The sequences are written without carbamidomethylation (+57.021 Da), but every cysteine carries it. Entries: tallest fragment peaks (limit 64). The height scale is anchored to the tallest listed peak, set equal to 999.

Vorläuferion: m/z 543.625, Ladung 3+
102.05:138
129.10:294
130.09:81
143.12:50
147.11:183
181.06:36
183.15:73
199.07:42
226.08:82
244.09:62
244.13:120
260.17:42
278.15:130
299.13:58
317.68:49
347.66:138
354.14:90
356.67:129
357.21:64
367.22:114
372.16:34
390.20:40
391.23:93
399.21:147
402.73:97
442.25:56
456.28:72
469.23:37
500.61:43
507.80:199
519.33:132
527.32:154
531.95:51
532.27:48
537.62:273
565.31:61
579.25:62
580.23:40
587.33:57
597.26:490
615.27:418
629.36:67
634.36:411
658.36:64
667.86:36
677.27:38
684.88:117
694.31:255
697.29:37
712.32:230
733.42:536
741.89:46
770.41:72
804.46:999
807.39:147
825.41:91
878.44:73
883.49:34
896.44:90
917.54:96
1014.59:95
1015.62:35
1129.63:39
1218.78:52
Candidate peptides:
1) ENQKDPLAVDKIMK (prob. 0.99)
Modified residues: none | Share of listed intensity explained: 84% | Source protein: Protein S100-A10 (S100A10, P60903) | Protein positions: 44-57 | Species: Homo sapiens | Order taken from the database: none
Peaks accounted for:
- a_1, 102.05
- y_1-H2O, 129.10
- y_1-NH3, 130.09
- y_1, 147.11
- b_2-H2O, 226.08
- b_2, 244.09
- internal-KD, 244.13
- y_4++, 260.17
- y_2, 278.15
- b_5-H2O++, 299.13
- y_5++, 317.68
- b_6-H2O++, 347.66
- b_3-H2O, 354.14
- b_6++, 356.67
- internal-DKI, 357.21
- y_6++, 367.22
- y_3, 391.23
- y_7++, 402.73
- internal-VDKI, 456.28
- y_13+++, 500.61
- y_9++, 507.80
- y_4, 519.33
- prec-H2O+++, 537.62
- y_10++, 565.31
- b_5-H2O, 597.26
- b_5, 615.27
- y_11++, 629.36
- y_5, 634.36
- y_12-NH3++, 684.88
- b_6-H2O, 694.31
- b_6, 712.32
- y_6, 733.42
- y_7, 804.46
- b_7-H2O, 807.39
- b_7, 825.41
- b_8-H2O, 878.44
- b_8, 896.44
- y_8, 917.54
- y_9, 1014.59
- y_10, 1129.63

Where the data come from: Organism(s): Homo sapiens. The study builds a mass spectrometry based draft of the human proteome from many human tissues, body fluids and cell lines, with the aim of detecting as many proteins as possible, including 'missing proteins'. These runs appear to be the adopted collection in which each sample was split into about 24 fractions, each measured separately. These are HCD spectra.